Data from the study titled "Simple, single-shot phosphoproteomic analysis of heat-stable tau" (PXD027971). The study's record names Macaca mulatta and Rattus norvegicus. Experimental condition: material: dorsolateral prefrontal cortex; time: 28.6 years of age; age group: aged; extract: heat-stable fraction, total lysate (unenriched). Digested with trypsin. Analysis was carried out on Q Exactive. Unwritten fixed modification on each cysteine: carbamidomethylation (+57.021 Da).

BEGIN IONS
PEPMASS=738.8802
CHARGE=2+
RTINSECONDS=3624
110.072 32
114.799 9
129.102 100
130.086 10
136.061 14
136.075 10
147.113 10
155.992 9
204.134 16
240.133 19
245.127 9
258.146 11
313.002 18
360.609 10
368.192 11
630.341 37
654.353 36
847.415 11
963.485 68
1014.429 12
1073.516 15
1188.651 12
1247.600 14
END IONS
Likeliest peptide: KTSSETVNPESLGK
Estimated confidence: fairly high
Alternatives: none close
Elemental formula: C61H105N17O25 | Calculated monoisotopic mass: 1475.7468 Da | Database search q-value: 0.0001 | Measured neutral mass: 1475.746 Da
Marked peaks: y1 = 147.11, y2 = 204.13, y6 = 630.34, y12 = 1247.60, b8 = 847.42, b10 = 1073.52, y1-H2O = 129.10, y1-NH3 = 130.09, internal SLG-H2O = 240.13, internal SLG = 258.15